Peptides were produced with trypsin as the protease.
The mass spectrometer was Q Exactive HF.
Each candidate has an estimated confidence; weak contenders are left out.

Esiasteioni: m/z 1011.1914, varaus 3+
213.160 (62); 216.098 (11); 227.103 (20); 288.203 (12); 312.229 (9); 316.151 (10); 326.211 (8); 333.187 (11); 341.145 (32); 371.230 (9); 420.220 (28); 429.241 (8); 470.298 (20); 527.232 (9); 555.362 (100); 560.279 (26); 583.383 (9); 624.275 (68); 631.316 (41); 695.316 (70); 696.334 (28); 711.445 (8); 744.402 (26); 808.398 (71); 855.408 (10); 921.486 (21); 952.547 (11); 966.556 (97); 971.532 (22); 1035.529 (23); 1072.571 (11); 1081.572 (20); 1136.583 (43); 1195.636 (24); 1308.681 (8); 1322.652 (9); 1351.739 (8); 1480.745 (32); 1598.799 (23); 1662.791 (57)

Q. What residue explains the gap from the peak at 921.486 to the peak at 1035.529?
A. The gap equals 114.043 and corresponds to asparagine (N), which has a residue mass of 114.043.

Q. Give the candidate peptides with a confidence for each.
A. IVVTGIGATSAIGGTAPENWTNLLAGM(+15.99)SGTR
Estimated confidence: 99%

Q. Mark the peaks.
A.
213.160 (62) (b2); 216.098 (11) (int TN); 227.103 (20) (int PE); 288.203 (12) (unknown); 312.229 (9) (b3); 316.151 (10) (unknown); 326.211 (8) (unknown); 333.187 (11) (y3); 341.145 (32) (int PEN); 371.230 (9) (int VTGI); 420.220 (28) (y4); 429.241 (8) (unknown); 470.298 (20) (b5); 527.232 (9) (unknown); 555.362 (100) (unknown); 560.279 (26) (y11-NH3++); 583.383 (9) (b6); 624.275 (68) (y6); 631.316 (41) (y7-CH4SO); 695.316 (70) (y7); 696.334 (28) (unknown); 711.445 (8) (b8); 744.402 (26) (y8-CH4SO); 808.398 (71) (y8); 855.408 (10) (unknown); 921.486 (21) (y9); 952.547 (11) (b11-H2O); 966.556 (97) (unknown); 971.532 (22) (y10-CH4SO); 1035.529 (23) (y10); 1072.571 (11) (y11-CH4SO); 1081.572 (20) (unknown); 1136.583 (43) (y11); 1195.636 (24) (unknown); 1308.681 (8) (unknown); 1322.652 (9) (y12); 1351.739 (8) (unknown); 1480.745 (32) (unknown); 1598.799 (23) (y15-CH4SO); 1662.791 (57) (y15)